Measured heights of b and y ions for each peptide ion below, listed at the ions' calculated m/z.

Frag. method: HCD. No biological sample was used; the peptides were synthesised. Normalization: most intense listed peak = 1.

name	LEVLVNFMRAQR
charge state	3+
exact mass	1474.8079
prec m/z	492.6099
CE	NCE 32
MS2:
175.12 (0.060) <y(1)> | 243.13 (0.250) <b(2)> | 342.20 (0.040) <b(3)> | 374.21 (0.020) <y(3)> | 404.72 (0.010) <y(6)++> |
461.74 (0.070) <y(7)++> | 511.27 (0.220) <y(8)++> | 567.81 (0.440) <y(9)++> | 617.35 (1.000) <y(10)++> | 681.87 (0.370) <y(11)++>

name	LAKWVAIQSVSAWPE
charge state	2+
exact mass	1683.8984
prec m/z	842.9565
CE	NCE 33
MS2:
148.06 (0.040) <y(1)> | 185.13 (0.020) <b(2)> | 245.11 (1.000) <y(2)> | 313.22 (0.020) <b(3)> | 431.19 (0.060) <y(3)> |
499.30 (0.060) <b(4)> | 598.37 (0.080) <b(5)> | 669.41 (0.050) <b(6)> | 782.49 (0.070) <b(7)> | 910.55 (0.030) <b(8)> |
997.58 (0.020) <b(9)> | 1096.65 (0.020) <b(10)> | 1183.68 (0.010) <b(11)> | 1254.72 (0.030) <b(12)> | 1440.80 (0.010) <b(13)>

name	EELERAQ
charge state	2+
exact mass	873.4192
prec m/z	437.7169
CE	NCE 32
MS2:
259.09 (0.150) <b(2)> | 374.21 (0.860) <y(3)> | 503.26 (1.000) <y(4)> | 616.34 (0.730) <y(5)> | 745.38 (0.090) <y(6)>

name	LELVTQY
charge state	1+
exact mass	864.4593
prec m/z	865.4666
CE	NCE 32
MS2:
182.08 (0.020) <y(1)> | 243.13 (1.000) <b(2)> | 310.14 (0.120) <y(2)> | 356.22 (0.700) <b(3)> | 411.19 (0.140) <y(3)> |
455.29 (0.090) <b(4)> | 510.26 (0.010) <y(4)> | 556.33 (0.040) <b(5)>

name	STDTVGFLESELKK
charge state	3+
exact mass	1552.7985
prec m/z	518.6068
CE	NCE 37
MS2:
147.11 (0.310) <y(1)> | 189.09 (0.990) <b(2)> | 275.21 (0.530) <y(2)> | 302.69 (0.030) <y(5)++> | 304.11 (0.080) <b(3)> |
367.21 (0.020) <y(6)++> | 388.29 (0.430) <y(3)> | 405.16 (0.100) <b(4)> | 423.75 (0.130) <y(7)++> | 517.33 (0.150) <y(4)> |
525.80 (0.200) <y(9)++> | 561.25 (0.060) <b(6)> | 575.33 (0.150) <y(10)++> | 604.37 (0.850) <y(5)> | 625.85 (0.040) <y(11)++> |
683.37 (0.040) <y(12)++> | 708.32 (0.020) <b(7)> | 733.41 (1.000) <y(6)> | 846.49 (0.820) <y(7)> | 993.56 (0.230) <y(8)> |
1050.58 (1.000) <y(9)> | 1149.65 (0.140) <y(10)> | 1250.70 (0.020) <y(11)>

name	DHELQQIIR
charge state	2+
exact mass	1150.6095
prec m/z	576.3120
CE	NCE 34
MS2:
175.12 (0.200) <y(1)> | 253.09 (1.000) <b(2)> | 288.20 (0.070) <y(2)> | 382.14 (0.410) <b(3)> | 401.29 (0.050) <y(3)> |
495.22 (0.060) <b(4)> | 518.80 (0.190) <y(8)++> | 529.35 (0.100) <y(4)> | 623.28 (0.020) <b(5)> | 657.40 (0.190) <y(5)> |
751.34 (0.030) <b(6)> | 770.49 (0.300) <y(6)> | 864.42 (0.010) <b(7)> | 899.53 (0.370) <y(7)>

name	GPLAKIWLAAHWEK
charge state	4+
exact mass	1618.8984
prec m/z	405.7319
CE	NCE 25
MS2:
147.11 (0.150) <y(1)> | 155.08 (0.420) <b(2)> | 268.17 (0.030) <b(3)> | 276.16 (0.040) <y(2)> | 300.15 (0.090) <y(4)++> |
335.67 (0.100) <y(5)++> | 339.20 (0.040) <b(4)> | 347.52 (0.030) <y(8)+++> | 371.19 (0.140) <y(6)++> | 383.73 (0.010) <b(7)++> |
386.90 (0.200) <b(11)+++> | 427.73 (0.180) <y(7)++> | 427.91 (0.190) <y(10)+++> | 448.92 (0.010) <b(12)+++> | 451.59 (0.440) <y(11)+++> |
462.23 (0.200) <y(3)> | 467.30 (0.020) <b(5)> | 475.79 (0.020) <b(9)++> | 489.28 (1.000) <y(12)+++> | 520.77 (0.220) <y(8)++> |
521.63 (0.050) <y(13)+++> | 577.31 (0.240) <y(9)++> | 579.84 (0.190) <b(11)++> | 599.29 (0.140) <y(4)> | 641.36 (0.240) <y(10)++> |
670.33 (0.200) <y(5)> | 676.88 (0.210) <y(11)++> | 741.37 (0.320) <y(6)> | 854.45 (0.150) <y(7)> | 1040.53 (0.080) <y(8)> |
1153.62 (0.030) <y(9)>